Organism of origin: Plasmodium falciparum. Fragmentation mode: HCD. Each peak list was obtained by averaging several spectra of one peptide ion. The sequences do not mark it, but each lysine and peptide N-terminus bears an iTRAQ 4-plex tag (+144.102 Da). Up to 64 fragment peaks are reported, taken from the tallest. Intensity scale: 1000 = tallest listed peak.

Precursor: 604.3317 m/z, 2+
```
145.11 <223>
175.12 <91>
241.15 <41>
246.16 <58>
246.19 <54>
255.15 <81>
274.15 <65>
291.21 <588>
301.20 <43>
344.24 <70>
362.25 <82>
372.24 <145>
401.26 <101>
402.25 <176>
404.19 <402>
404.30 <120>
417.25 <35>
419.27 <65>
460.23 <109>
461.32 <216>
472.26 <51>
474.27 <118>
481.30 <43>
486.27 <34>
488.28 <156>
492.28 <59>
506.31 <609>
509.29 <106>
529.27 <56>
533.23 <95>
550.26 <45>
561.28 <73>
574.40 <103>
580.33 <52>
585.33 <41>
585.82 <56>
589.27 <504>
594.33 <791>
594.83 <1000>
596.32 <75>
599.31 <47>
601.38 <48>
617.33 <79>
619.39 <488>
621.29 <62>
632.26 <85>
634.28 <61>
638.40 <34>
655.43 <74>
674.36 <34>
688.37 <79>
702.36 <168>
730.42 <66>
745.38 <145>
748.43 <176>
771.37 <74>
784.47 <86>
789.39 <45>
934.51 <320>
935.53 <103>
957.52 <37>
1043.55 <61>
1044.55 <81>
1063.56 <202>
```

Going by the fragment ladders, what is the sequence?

The precursor sits at m/z 604.3317 with charge 2+, so the neutral mass is 1206.649 Da.

y series, C-terminal residue first, counted from water plus a proton (19.018):
y1 291.21: +272.19 = K(+144.10)
y2 419.27: +128.06 = Q
y3 506.31: +87.04 = S
y4 619.39: +113.08 = L/I
y5 748.43: +129.04 = E
y6 934.51: +186.08 = W
Going from the last y ion to the whole peptide (MH+): 273.15 = E with the terminal +144.10

The b-ion series, read from the N-terminus, with a start of 1.007 (one proton):
b1 274.15: +273.14 = E with the terminal +144.10
b2 460.23: +186.08 = W
b3 589.27: +129.04 = E
b4 702.36: +113.09 = L/I
b5 789.39: +87.03 = S
(MH+ - H2O) less the final b ion: 400.26 = tentatively K(+144.10) + Q, order unknown

This spectrum was matched to EWELSQK, which has a computed mass of 1206.649 Da. The masses do not tell L from I, so that choice is not read from the ladders.

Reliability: 99%
Peaks accounted for:
mz,ion
291.21,y1+
419.27,y2+
506.31,y3+
619.39,y4+
748.43,y5+
934.51,y6+
274.15,b1+
460.23,b2+
589.27,b3+
702.36,b4+
789.39,b5+
401.26,y2-H2O+
402.25,y2-NH3+
601.38,y4-H2O+
730.42,y5-H2O+
771.37,b5-H2O+
246.16,a1+
561.28,a3+
674.36,a4+
145.11,intact tag
935.53,y6+ isotope